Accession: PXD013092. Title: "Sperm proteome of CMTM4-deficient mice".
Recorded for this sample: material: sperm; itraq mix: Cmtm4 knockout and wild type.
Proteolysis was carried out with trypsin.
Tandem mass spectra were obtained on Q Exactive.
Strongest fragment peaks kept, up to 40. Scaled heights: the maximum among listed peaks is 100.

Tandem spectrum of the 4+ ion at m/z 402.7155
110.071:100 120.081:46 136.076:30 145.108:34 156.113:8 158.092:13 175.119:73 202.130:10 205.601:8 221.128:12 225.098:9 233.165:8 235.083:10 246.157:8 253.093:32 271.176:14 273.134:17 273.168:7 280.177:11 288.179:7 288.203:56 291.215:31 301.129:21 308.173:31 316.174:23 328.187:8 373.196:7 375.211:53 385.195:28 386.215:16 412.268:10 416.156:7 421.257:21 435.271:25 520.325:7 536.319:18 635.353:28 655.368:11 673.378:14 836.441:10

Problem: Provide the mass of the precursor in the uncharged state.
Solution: It is 1606.833 Da, since (m/z − 1.00728) × 4 gives that value.

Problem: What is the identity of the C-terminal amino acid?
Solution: Arginine, written R.

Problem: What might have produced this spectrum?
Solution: [+144.1021]-YLVDHYHTFLR
Confidence in the match: confident

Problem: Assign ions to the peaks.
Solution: 110.071 (imm. H), 120.081 (imm. F), 136.076 (imm. Y), 145.108 (whole tag), 158.092 (y1-NH3), 175.119 (y1), 225.098 (int(DH-CO)), 253.093 (int(DH)), 271.176 (y2-NH3), 273.134 (int(HY-CO)), 280.177 (a1), 288.203 (y2), 301.129 (int(HY)), 308.173 (b1), 328.187 (y5-H2O++), 416.156 (int(DHY)), 421.257 (b2), 435.271 (y3), 520.325 (b3), 536.319 (y4), 635.353 (b4), 655.368 (y5-H2O), 673.378 (y5), 836.441 (y6)

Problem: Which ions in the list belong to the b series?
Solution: b1, b2, b3 and b4.

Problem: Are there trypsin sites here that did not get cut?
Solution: Missed cleavages: none.

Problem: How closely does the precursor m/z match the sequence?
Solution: Theory gives m/z 402.7167; the error is then -3.0 ppm.